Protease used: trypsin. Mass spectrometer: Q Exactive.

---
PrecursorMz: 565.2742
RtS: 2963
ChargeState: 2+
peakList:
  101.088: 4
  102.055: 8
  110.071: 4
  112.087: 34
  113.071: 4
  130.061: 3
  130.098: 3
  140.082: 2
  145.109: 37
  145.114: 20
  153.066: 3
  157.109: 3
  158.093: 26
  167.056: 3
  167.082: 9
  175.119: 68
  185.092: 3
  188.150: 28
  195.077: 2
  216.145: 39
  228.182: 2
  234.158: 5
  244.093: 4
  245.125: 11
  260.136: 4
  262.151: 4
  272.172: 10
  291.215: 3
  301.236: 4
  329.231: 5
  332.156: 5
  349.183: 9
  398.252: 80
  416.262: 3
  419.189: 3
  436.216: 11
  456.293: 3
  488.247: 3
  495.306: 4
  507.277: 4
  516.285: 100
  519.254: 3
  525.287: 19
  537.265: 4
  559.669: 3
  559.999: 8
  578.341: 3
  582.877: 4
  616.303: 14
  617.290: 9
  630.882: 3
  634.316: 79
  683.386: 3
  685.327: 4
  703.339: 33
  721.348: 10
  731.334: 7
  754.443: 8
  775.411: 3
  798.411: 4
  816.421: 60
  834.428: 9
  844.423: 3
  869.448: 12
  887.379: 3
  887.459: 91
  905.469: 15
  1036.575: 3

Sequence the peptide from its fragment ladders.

The precursor m/z of 565.2742 at charge 2+ translates to a neutral mass of 1128.534 Da.

Reading from the C-terminal end, the y series starts at water plus a proton (19.018):
y1 175.119: +156.101 = R
y2 262.151: +87.032 = S
y3 349.183: +87.032 = S
y4 436.216: +87.033 = S
y5 537.265: +101.049 = T
y6 634.316: +97.051 = P
Subtract the last y ion from the whole peptide (MH+): 495.23 = residues left unassigned

The b-ion series, read from the N-terminus, with a start of 1.007 (one proton):
b1 216.145: +215.138 = A with the terminal +144.10
b2 329.231: +113.086 = L/I

Across the two ladders, b 329.231 to the complement of y 634.316: 167.00 = S(+79.97)

(+144.10)-ALS(+79.97)PTSSSR, calculated mass 1128.530 Da, is the peptide that was matched. Caveat: nothing in these steps tells L from I.

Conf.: confident, 99%
Assignments:
112.087	imm(R-NH3)
145.109	intact tag
157.109	y1-H2O+
158.093	y1-NH3+
175.119	y1+
188.150	a1+
216.145	b1+
245.125	y2-NH3+
262.151	y2+
301.236	a2+
329.231	b2+
332.156	y3-NH3+
349.183	y3+
398.252	b3-H3PO4+
419.189	y4-NH3+
436.216	y4+
495.306	b4-H3PO4+
516.285	prec-H3PO4++
519.254	y5-H2O+
537.265	y5+
616.303	y6-H2O+
617.290	y6-NH3+
634.316	y6+
683.386	b6-H3PO4+
703.339	y7-H3PO4+
816.421	y8-H3PO4+